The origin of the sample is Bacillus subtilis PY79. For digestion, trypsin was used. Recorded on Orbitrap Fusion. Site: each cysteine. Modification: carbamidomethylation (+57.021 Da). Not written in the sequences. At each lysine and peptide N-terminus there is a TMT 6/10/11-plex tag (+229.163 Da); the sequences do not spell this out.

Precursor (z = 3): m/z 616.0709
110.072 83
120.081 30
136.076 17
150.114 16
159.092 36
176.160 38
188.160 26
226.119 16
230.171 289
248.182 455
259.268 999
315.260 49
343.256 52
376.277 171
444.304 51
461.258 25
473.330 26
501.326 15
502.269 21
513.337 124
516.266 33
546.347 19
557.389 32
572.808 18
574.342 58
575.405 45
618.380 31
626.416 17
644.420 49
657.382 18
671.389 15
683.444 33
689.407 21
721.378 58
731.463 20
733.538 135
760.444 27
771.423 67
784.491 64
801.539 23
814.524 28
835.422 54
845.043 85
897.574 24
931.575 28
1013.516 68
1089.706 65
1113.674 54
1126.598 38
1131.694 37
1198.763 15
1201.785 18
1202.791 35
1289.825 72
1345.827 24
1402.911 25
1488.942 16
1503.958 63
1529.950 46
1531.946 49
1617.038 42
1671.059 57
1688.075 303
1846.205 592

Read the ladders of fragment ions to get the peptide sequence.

For the precursor at m/z 616.0709 in charge state 3+, the neutral mass is 1845.191 Da.

The y ladder begins at 19.018 (water plus a proton) and is read from the C-terminus:
y1 376.277: +357.259 = K(+229.16)
y2 733.538: +357.261 = K(+229.16)
y? 1089.706: +356.168 = a stretch of undetermined residues
y? 1202.791: +113.085 = L/I
y? 1289.825: +87.034 = S
y? 1402.911: +113.086 = L/I
y? 1503.958: +101.047 = T
The last y ion falls 342.24 short of MH+, which corresponds to L/I with the terminal +229.16

b series from the N-terminal end, starting value H+ (1.007):
b1 343.256: +342.249 = L/I with the terminal +229.16
b2 444.304: +101.048 = T
b3 557.389: +113.085 = L/I
b4 644.420: +87.031 = S
b6 814.524: +170.104 = a gap that fits A + V, or G + L/I (order open)
b? 1113.674: +299.150 = a gap that fits L/I + W (order open)
Gap between the last b ion and the whole peptide (MH+, less water): 714.51 = possibly K(+229.16) + K(+229.16)

Across the two ladders, b 814.524 to the complement of y 1089.706: 57.02 = G

Result: LTLSLG{299.150}KK, incomplete where a mass is shown. Any L could be I.

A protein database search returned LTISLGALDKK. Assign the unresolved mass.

299.150 Da is ALD, whose residues add up to 299.148.
Calculated mass 1845.191 Da; observed 1845.191 Da.

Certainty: firm, 99%
Annotation:
376.277: y1
733.538: y2
1089.706: y6
1202.791: y7
1289.825: y8
1402.911: y9
1503.958: y10
343.256: b1
444.304: b2
557.389: b3
644.420: b4
814.524: b6
1113.674: b9
626.416: b4-H2O
315.260: a1
1846.205: prec
230.171: intact tag